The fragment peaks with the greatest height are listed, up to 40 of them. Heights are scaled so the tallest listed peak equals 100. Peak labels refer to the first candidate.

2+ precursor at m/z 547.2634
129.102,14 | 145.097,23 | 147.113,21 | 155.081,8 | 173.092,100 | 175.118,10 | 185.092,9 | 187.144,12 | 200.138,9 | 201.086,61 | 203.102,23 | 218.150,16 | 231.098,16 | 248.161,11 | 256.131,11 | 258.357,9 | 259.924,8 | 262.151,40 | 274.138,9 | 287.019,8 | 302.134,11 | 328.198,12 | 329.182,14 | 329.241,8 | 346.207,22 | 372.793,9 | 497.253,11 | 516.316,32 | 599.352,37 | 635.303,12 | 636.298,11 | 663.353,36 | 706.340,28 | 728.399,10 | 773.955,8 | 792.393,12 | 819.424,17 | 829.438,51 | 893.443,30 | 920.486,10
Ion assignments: y1 +K 147.113, y2 +A 218.150, y3 +Q 346.207, y5 +GL 516.316, y6 +M(+15.99) 663.353, y7 +E 792.393, y8 +T 893.443, b2 +AE 201.086, b3 +T 302.134, y1-H2O 129.102, y2-H2O 200.138, y3-H2O 328.198, y3-NH3 329.182, y6-CH4SO 599.352, y8-CH4SO 829.438, a2 173.092, a3 274.138, int. ET-CO 203.102, int. ET 231.098
Proposed sequence: AETEM(+15.99)GLQAK 99%
Formula: C44H76N12O18S
Theoretical neutral mass: 1092.5121 Da
Precursor mass error: +0.1 ppm
Backbone bonds with an ion: 7 of 9
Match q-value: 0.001
Neutral mass: 1092.512 Da

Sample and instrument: The digest was prepared with trypsin. The instrument was Q Exactive HF, and the fragmentation method was HCD.